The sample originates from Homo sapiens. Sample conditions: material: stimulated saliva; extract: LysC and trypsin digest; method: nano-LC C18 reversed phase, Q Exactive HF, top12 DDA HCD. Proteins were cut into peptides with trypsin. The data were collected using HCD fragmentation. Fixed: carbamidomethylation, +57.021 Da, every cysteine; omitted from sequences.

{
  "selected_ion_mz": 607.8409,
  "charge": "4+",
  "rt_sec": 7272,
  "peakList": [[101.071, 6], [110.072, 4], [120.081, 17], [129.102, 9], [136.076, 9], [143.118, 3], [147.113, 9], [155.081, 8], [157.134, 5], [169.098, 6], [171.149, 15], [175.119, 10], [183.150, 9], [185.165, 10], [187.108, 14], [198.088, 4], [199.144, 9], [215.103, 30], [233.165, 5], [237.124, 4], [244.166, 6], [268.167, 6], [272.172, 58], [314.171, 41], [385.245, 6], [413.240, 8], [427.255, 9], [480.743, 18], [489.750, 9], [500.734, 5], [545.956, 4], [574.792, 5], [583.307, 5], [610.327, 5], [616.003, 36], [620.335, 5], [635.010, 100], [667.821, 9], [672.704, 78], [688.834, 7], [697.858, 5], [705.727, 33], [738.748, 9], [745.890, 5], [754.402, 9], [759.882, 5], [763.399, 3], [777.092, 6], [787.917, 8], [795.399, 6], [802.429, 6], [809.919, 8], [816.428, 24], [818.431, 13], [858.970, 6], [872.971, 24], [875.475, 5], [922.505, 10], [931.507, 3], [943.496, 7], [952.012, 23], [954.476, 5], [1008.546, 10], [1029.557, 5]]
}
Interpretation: VDVVLGPIQLQTPPRREEEPR 99%
Modified residues: none
Chemical formula: C106H178N32O33
Monoisotopic mass: 2427.3234 Da
Error: +4.6 ppm
Matched intensity: 69%
Source protein: Scavenger receptor cysteine-rich domain-containing protein DMBT1 (DMBT1, Q9UGM3)
Position in protein: 2393-2413
Taxon: Homo sapiens
Residues whose order the peaks leave open: P7-I8, Q11-T12, P13-E19
Assignments: y16^3 635.01, y17^3 672.70, y2 272.17, b3 314.17, y15^3 616.00, y18^3 705.73, b2 215.10, y16^2 952.01, VV-CO internal 171.15, a2 187.11, y13^2 818.43, y1 175.12, y17^2 1008.55, y19^3 738.75, VV internal 199.14, DVVL internal 427.26, y12^2 754.40, y13-NH3^2 809.92, GP internal 155.08, b4 413.24, y16-NH3^2 943.50, a4 385.25, LGP internal 268.17, y20^3 777.09, immonium Q 101.07, y9-NH3^2 574.79, y11^2 697.86, y7-NH3 954.48, y12-NH3^2 745.89, y9^2 583.31, y13^3 545.96